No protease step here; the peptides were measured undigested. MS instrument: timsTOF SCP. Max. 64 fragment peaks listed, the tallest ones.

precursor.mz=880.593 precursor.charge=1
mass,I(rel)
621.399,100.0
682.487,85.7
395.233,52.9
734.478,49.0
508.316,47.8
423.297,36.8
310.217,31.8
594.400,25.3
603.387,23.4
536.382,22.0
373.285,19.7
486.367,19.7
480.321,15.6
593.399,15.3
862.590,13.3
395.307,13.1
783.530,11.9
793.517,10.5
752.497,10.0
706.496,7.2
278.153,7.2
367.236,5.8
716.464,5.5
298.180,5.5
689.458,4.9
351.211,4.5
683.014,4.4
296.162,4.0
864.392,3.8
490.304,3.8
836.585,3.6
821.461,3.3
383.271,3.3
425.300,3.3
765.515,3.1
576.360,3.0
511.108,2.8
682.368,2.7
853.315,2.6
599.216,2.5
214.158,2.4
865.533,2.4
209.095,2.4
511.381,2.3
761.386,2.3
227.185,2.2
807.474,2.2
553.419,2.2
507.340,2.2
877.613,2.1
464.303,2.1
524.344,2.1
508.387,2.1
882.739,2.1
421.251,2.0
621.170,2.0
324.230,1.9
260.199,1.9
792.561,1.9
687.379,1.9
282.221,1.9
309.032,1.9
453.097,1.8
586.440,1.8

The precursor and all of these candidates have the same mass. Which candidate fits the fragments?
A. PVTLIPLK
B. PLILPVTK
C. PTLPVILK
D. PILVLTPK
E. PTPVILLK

PTPVILLK, candidate E. Matched b and y fragment ions: 6 for A, 3 for B, 7 for C, 5 for D and 10 for E.

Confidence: 99%
Labelled peaks: 260.199 y2 | 296.162 b3 | 298.180 int(TPV) | 310.217 int(PVI) | 367.236 a4 | 373.285 y3 | 395.233 b4 | 423.297 int(PVIL) | 480.321 a5 | 486.367 y4 | 490.304 b5-H2O | 508.316 b5 | 536.382 int(PVILL) | 593.399 a6 | 603.387 b6-H2O | 621.399 b6 | 682.487 y6 | 706.496 a7 | 716.464 b7-H2O | 734.478 b7 | 765.515 y7-H2O | 783.530 y7 | 862.590 precursor-H2O